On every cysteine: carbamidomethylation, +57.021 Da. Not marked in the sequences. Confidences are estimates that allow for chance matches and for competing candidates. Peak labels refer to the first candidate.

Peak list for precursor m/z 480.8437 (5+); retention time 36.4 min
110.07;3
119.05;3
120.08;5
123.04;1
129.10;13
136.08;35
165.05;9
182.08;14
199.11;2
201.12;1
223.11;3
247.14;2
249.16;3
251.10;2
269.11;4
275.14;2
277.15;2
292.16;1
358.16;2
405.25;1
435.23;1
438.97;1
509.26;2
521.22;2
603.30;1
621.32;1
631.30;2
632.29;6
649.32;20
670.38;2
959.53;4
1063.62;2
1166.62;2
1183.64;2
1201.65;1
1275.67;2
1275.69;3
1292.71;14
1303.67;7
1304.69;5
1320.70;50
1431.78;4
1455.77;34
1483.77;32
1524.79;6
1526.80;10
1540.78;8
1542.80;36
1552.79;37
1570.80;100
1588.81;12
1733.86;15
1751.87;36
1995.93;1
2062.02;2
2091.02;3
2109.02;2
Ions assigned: 182.08: y1; 269.11: y2; 1751.87: y13; 1995.93: y15; 2109.02: y16; 292.16: b2; 405.25: b3; 649.32: b5; 251.10: y2-H2O; 1733.86: y13-H2O; 2091.02: y16-H2O; 275.14: b2-NH3; 631.30: b5-H2O; 632.29: b5-NH3; 621.32: a5; 358.16: int. LED; 521.22: int. YLED; 670.38: int. PRYPR; 110.07: imm. H; 136.08: imm. Y
Candidate sequences:
- KYLEDPRYPRYPRPHYSY [0.90]
Error: +0.4 ppm
Intensity explained: 27%
Observed mass: 2399.182 Da

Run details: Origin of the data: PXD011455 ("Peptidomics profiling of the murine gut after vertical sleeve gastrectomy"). organism=Mus musculus. Sample conditions: extract: 80% acetonitrile supernatant, HLB solid phase extraction, reduced and alkylated peptides. Digestion enzyme: none used. Instrument used: Q Exactive.